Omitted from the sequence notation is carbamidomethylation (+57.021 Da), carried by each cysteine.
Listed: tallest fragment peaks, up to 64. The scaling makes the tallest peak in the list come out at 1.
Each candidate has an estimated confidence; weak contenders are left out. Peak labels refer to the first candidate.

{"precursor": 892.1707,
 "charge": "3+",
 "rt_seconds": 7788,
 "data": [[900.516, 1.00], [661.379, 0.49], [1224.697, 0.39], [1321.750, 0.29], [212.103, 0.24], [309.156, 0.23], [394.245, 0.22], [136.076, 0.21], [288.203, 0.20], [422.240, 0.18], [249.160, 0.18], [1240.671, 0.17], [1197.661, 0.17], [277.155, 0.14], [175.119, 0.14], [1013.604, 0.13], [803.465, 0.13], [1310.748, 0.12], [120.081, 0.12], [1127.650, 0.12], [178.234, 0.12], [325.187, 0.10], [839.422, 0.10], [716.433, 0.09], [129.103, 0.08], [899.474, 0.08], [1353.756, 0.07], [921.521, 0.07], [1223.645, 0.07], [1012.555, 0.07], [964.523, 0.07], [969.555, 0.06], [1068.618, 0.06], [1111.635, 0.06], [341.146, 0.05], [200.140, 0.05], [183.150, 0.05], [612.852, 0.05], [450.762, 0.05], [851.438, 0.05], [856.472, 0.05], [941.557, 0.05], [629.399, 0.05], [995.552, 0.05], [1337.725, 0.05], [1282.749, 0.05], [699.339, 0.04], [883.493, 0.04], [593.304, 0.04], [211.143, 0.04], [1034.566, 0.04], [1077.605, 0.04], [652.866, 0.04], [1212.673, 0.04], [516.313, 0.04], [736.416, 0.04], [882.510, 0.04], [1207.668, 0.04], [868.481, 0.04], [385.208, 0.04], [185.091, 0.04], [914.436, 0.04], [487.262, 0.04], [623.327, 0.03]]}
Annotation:
y8 900.516
y12^2+ 661.379
y11 1224.697
y12 1321.750
int PN 212.103
int PPN 309.156
imm Y 136.076
y2 288.203
int IPPN 422.240
a2 249.160
b10 1240.671
b2 277.155
y1 175.119
y9 1013.604
y7 803.465
y10 1127.650
int PNL 325.187
y6 716.433
b7 899.474
b11 1353.756
b10-NH3 1223.645
b8 1012.555
b9 1111.635
int IP-CO 183.150
y11^2+ 612.852
y8^2+ 450.762
y5 629.399
y8-NH3 883.493
int IP 211.143
y12-NH3^2+ 652.866
a10 1212.673
y4 516.313
y8-H2O 882.510
y11-NH3 1207.668
int LPSS 385.208
int PS 185.091
Possible sequences:
1) LYISK(+43.01)NHLVEIPPNLPSSLVELR (prob. 90%)
Modified residues: carbamylation on K5; Chemical formula: C122H200N32O35; Monoisotopic mass: 2673.4854 Da; Precursor error: +1.8 ppm; Bond coverage: 16 of 22; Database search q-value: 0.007; Neutral mass: 2673.490 Da; Order taken from the database: L1-Y2, I3-H7, V20-E21

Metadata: Source organism: Homo sapiens. Conditions of this sample: material: nucleus pulposus; clinical group: adolescent idiopathic scoliosis (young, non-degenerated); treatment: ex vivo explant culture with heavy arginine and lysine in hypoxia (1% oxygen); time: 7 days; medium: arginine- and lysine-free alpha-MEM with 10% dialysed FBS, Arg6 and Lys4. The sample was digested using trypsin. Fragmentation by HCD; spectra measured on Orbitrap Fusion Lumos.